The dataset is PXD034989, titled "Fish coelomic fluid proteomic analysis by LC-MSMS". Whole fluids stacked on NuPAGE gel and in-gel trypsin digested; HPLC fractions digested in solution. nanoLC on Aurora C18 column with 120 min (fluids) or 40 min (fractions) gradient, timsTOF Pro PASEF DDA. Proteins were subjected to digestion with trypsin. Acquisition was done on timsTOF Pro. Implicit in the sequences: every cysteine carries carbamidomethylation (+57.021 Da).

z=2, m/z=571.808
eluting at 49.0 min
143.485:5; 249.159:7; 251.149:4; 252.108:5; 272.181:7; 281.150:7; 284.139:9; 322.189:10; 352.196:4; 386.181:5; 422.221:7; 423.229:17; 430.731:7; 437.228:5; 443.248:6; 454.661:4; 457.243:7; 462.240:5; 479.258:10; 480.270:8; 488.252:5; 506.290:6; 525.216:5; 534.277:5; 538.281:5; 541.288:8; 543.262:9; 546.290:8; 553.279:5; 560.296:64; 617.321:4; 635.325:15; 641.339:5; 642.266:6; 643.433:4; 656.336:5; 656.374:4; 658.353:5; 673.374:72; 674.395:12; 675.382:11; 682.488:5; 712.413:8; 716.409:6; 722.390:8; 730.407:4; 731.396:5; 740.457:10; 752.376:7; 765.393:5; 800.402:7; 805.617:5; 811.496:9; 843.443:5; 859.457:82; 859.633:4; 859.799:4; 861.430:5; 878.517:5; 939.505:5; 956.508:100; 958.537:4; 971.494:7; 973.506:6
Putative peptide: SVPWIHTFR
Conf.: 0.99
Formula: C55H79N15O12
Theoretical neutral mass: 1141.6033 Da
Backbone bonds with an ion: 6 of 8
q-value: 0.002
Order not fixed by the main ion series: S1-V2, F8-R9
Peak identities: 251.149 -> internal IH | 284.139 -> internal PW | 322.189 -> y2+ | 352.196 -> internal IHT | 386.181 -> internal HTF | 423.229 -> y3+ | 437.228 -> internal WIH | 543.262 -> y4-NH3+ | 560.296 -> y4+ | 635.325 -> internal PWIHT | 673.374 -> y5+ | 859.457 -> y6+ | 956.508 -> y7+